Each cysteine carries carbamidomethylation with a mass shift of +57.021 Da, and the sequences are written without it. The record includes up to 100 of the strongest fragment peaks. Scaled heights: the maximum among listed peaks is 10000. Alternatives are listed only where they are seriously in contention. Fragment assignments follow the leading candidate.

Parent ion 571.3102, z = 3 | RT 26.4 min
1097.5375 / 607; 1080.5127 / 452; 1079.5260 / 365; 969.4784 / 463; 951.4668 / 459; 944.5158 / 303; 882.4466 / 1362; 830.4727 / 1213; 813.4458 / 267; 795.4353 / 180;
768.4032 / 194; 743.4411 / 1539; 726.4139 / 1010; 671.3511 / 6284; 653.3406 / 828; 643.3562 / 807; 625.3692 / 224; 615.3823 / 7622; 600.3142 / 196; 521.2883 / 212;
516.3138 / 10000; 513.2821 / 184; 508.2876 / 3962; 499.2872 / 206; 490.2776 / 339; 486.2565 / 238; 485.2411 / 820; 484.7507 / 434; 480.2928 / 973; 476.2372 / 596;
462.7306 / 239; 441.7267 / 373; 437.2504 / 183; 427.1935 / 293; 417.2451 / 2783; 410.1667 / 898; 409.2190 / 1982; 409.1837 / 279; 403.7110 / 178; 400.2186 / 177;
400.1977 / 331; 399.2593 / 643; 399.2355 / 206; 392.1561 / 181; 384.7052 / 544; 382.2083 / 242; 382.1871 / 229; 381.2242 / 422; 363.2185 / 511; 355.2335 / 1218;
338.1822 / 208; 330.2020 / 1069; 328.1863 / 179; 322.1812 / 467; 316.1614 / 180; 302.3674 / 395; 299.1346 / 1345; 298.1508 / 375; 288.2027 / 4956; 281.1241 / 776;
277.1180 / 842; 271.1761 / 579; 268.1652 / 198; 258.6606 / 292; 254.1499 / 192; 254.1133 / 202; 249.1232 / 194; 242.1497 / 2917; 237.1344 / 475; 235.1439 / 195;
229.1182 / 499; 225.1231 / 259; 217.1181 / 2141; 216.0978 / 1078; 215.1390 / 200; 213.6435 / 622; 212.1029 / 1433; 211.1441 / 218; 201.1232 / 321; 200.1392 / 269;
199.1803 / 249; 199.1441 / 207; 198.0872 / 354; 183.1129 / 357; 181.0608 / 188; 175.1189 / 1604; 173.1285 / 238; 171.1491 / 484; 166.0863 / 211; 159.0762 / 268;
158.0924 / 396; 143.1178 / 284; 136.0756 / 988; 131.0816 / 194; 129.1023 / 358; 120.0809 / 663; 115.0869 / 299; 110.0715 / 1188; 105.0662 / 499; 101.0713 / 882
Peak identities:
101.07 → imm. Q
110.07 → imm. H
131.08 → a2
136.08 → imm. Y
158.09 → y1-NH3
159.08 → b2
171.15 → internal-VV-CO
173.13 → internal-SI-CO
175.12 → y1
183.11 → internal-SI-H2O
198.09 → internal-SQ-H2O
199.14 → internal-VV
201.12 → internal-SI
212.10 → internal-PN
216.10 → internal-SQ
229.12 → internal-VE
237.13 → internal-HV
254.15 → b3-H2O
258.66 → y4^2
271.18 → y2-NH3
281.12 → internal-PNS-H2O
288.20 → y2
299.13 → internal-PNS
328.19 → internal-VVE
338.18 → internal-SIH
363.22 → y6-H2O^2
381.22 → a4
384.71 → b7^2
399.24 → y3-H2O
400.20 → internal-HVY
400.22 → y3-NH3
409.22 → b4
417.25 → y3
427.19 → internal-PNSQ
437.25 → internal-SIHV
441.73 → b8^2
476.24 → b9-H2O^2
480.29 → a5
485.24 → b9^2
490.28 → b5-H2O
499.29 → y4-NH3
508.29 → b5
513.28 → internal-IHVY
516.31 → y4
521.29 → y9^2
615.38 → y5
643.36 → a6
653.34 → b6-H2O
671.35 → b6
726.41 → y6-NH3
743.44 → y6
768.40 → b7
813.45 → y7-NH3
830.47 → y7
882.45 → b8
944.52 → y8
951.47 → b9-H2O
969.48 → b9
1079.53 → b10-H2O
1080.51 → b10-NH3
1097.54 → b10
Peptide call: ASIHVYPNSQVVELR - 99%
Mass error: +2.0 ppm
Intensity explained: 78%
Bond coverage: 12 of 14
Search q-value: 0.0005
Observed mass: 1710.909 Da

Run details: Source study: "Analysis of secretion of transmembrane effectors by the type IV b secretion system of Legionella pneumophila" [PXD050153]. Source species: Legionella pneumophila. Protein digestion was performed with trypsin. These are HCD spectra acquired on Q Exactive.